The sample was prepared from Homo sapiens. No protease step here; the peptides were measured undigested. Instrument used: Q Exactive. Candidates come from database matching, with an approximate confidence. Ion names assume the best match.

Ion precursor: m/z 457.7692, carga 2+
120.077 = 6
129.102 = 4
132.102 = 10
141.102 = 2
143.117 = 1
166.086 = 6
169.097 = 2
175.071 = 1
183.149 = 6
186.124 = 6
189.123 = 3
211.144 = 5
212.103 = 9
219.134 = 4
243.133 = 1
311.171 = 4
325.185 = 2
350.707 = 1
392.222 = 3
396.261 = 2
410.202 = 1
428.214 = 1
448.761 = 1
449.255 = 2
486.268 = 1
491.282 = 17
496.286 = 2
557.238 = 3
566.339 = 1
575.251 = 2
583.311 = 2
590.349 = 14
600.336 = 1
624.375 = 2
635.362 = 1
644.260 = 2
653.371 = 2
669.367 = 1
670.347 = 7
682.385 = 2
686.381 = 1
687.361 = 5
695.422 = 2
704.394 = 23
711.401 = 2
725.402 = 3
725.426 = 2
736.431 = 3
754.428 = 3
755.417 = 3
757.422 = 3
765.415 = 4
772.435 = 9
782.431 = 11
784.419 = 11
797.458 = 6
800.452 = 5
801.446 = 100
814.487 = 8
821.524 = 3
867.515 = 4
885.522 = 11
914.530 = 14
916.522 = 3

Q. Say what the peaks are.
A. y1 at 132.102, internal SS at 175.071, a2 at 183.149, internal GK at 186.124, b2 at 211.144, internal PN at 212.103, y2 at 219.134, internal PNV at 311.171, b3 at 325.185, b8^2 at 392.222, precursor-18^2 at 448.761, precursor-17^2 at 449.255, y5 at 491.282, internal PNVGK at 496.286, y6 at 590.349, y7-18 at 686.381, y7-17 at 687.361, y7 at 704.394, y8-17 at 784.419, y8 at 801.446, precursor at 914.530

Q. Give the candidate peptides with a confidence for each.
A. LPNVGKSSL
Est. probability: 0.99

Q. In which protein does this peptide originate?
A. Guanine nucleotide-binding protein-like 3-like protein (GNL3L, Q9NVN8), residues 260 to 268.